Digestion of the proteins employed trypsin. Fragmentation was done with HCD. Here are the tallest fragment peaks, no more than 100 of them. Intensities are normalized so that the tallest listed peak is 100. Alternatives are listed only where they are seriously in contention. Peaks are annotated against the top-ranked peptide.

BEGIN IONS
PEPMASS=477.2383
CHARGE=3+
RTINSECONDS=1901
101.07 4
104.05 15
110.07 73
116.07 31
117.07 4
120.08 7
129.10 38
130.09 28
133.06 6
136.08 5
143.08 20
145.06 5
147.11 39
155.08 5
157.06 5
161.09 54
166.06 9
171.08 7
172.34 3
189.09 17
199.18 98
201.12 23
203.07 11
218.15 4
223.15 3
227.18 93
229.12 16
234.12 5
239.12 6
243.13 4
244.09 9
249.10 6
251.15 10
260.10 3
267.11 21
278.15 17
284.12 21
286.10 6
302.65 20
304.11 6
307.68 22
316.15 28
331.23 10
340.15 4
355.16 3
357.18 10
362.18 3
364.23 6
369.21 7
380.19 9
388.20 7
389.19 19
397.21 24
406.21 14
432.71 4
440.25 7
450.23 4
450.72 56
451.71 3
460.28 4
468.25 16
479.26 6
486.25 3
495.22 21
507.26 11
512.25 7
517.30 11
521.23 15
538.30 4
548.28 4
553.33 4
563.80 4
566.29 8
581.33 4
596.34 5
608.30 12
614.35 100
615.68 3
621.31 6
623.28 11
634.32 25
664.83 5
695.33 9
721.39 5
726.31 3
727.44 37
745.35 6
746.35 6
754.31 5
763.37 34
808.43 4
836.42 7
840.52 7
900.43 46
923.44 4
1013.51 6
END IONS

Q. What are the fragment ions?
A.
- 147.11: y1 +K
- 278.15: y2 +M
- 406.21: y3 +Q
- 521.23: y4 +D
- 634.32: y5 +I
- 763.37: y6 +E
- 900.43: y7 +H
- 450.72: y7++
- 1013.51: y8 +I
- 507.26: y8++
- 563.80: y9++ +L
- 621.31: y10++ +D
- 664.83: y11++ +S
- 189.09: b2 +TS
- 304.11: b3 +D
- 129.10: y1-H2O
- 130.09: y1-NH3
- 388.20: y3-H2O
- 389.19: y3-NH3
- 745.35: y6-H2O
- 171.08: b2-H2O
- 286.10: b3-H2O
- 161.09: a2
- 316.15: SDL internal
- 357.18: IDQ internal
- 362.18: IHE-H2O internal
- 380.19: IHE internal
- 479.26: DLIH internal
- 495.22: HEID internal
- 101.07: Q immonium
- 104.05: M immonium
- 110.07: H immonium

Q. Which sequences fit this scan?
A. TSDLIHEIDQMK (confidence 0.99)

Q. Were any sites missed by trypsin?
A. Count: 0.